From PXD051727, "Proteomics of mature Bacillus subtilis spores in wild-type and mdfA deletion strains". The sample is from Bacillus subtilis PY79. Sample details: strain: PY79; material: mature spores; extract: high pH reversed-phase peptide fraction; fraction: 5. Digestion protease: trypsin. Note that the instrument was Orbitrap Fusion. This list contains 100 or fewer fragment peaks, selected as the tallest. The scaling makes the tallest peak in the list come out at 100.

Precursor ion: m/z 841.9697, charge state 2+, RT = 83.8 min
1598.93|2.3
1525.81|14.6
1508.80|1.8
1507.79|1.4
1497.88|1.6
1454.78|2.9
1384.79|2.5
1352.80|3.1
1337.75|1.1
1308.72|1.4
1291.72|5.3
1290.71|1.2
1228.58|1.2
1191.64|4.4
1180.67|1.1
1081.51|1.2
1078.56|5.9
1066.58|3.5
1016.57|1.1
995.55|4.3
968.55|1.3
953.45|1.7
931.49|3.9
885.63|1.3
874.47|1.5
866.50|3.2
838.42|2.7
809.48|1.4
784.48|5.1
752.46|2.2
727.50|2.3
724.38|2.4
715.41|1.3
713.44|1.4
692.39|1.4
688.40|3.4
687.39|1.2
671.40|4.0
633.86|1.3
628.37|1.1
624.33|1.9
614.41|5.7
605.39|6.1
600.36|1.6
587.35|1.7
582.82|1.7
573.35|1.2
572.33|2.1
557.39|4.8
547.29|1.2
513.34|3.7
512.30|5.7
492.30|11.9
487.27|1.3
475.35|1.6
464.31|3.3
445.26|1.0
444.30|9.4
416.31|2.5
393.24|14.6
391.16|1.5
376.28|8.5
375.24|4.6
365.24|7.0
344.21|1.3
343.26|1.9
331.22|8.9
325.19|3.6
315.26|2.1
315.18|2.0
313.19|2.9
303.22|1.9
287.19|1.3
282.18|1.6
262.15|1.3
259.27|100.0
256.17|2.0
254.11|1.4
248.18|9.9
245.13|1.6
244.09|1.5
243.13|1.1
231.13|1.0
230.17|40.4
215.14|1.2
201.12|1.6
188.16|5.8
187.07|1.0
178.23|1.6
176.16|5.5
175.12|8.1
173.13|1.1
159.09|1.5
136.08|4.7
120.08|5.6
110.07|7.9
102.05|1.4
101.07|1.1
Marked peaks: 175.12 = y1 +R; 262.15 = y2 +S; 375.24 = y3 +L; 688.40 = y6 +ALE; 874.47 = y8 +GE; 931.49 = y9 +G; 1078.56 = y10 +F; 1191.64 = y11 +I; 1290.71 = y12 +V; 393.24 = b1 +(tmt)-Y; 492.30 = b2 +V; 605.39 = b3 +I; 752.46 = b4 +F; 809.48 = b5 +G; 866.50 = b6 +G; 995.55 = b7 +E; 1066.58 = b8 +A; 1308.72 = b10 +LE; 245.13 = y2-NH3; 365.24 = a1; 464.31 = a2; 244.09 = internal GGE; 391.16 = internal FGGE; 102.05 = imm. E; 120.08 = imm. F; 136.08 = imm. Y; 230.17 = cleaved tag
Potential peptides:
- (tmt)-YVIFGGEALELSR (prob. 99%)
PTMs: a TMT 6/10/11-plex tag on the N-terminus | Calculated monoisotopic mass: 1681.9242 Da | Error: +0.4 ppm | Intensity explained: 34% | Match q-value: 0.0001 | Residues the ladder does not order: L9-E10
Likely co-fragmented peptide: (tmt)-NTLEK(tmt)EPNLTLLQGIVER, charge 3, m/z 842.49; its peaks: 445.26 = b2; 687.39 = b4; 1352.80 = y12; 1384.79 = b8; 1497.88 = b9; 1598.93 = b10